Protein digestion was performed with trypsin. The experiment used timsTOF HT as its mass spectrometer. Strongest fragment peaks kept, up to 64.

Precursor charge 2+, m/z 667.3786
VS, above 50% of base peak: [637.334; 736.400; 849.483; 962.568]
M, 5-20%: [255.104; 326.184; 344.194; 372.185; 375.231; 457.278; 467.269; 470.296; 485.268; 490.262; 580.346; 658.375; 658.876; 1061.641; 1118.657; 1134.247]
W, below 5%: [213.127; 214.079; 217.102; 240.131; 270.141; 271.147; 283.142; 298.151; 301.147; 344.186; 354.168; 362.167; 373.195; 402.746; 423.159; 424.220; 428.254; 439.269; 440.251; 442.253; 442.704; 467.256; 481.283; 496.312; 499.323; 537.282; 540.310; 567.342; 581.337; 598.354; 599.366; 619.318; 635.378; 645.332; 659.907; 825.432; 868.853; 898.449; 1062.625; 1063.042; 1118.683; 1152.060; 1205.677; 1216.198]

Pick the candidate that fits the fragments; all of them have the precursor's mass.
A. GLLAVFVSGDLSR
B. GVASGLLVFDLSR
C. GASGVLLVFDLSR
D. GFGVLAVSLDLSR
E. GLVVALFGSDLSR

C, that is, GASGVLLVFDLSR. Matching b and y ions: 2 for A, 9 for B, 12 for C, 2 for D and 2 for E.

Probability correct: 99%
Assigned peaks: 255.104 -> b_4-H2O; 344.194 -> a_5; 372.185 -> b_5; 375.231 -> y_3; 457.278 -> a_6; 467.256 -> b_6-H2O; 485.268 -> b_6; 490.262 -> y_4; 580.346 -> b_7-H2O; 598.354 -> b_7; 619.318 -> y_5-H2O; 637.334 -> y_5; 658.375 -> precursor-H2O 2+; 658.876 -> precursor-NH3 2+; 736.400 -> y_6; 849.483 -> y_7; 962.568 -> y_8; 1061.641 -> y_9; 1118.657 -> y_10; 1205.677 -> y_11